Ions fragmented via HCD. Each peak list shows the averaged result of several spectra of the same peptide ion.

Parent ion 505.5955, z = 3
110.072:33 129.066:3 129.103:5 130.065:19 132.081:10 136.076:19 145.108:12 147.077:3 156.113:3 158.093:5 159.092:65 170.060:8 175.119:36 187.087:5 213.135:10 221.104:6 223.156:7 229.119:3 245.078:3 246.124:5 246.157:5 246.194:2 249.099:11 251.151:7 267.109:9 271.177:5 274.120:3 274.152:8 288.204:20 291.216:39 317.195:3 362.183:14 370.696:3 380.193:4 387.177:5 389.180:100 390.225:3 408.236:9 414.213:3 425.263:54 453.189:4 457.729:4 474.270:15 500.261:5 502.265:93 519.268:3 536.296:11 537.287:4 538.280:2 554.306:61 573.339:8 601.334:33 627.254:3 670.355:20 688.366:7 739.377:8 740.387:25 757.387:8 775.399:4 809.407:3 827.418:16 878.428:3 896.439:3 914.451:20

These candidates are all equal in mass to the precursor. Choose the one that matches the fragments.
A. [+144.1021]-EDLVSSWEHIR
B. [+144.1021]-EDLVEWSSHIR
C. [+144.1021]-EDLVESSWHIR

A fits best. b and y ion matches: 17 for A, 10 for B and 10 for C.

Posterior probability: 99%
Marked peaks: H immonium at 110.072; intact tag at 145.108; y1-NH3 at 158.093; W immonium at 159.092; y1 at 175.119; y3++ at 213.135; internal-HI-CO at 223.156; internal-DL at 229.119; internal-SW-CO at 246.124; a1 at 246.157; internal-EH-H2O at 249.099; internal-HI at 251.151; internal-EH at 267.109; y2-NH3 at 271.177; internal-SW at 274.120; b1 at 274.152; y2 at 288.204; y5-NH3++ at 362.183; y5++ at 370.696; internal-EHI at 380.193; b2 at 389.180; y3-NH3 at 408.236; y6++ at 414.213; y3 at 425.263; internal-WEH at 453.189; y7++ at 457.729; a3 at 474.270; b3 at 502.265; y4-H2O at 536.296; y4 at 554.306; a4 at 573.339; b4 at 601.334; b5-H2O at 670.355; b5 at 688.366; y5 at 740.387; b6-H2O at 757.387; b6 at 775.399; y6-H2O at 809.407; y6 at 827.418; y7-H2O at 896.439; y7 at 914.451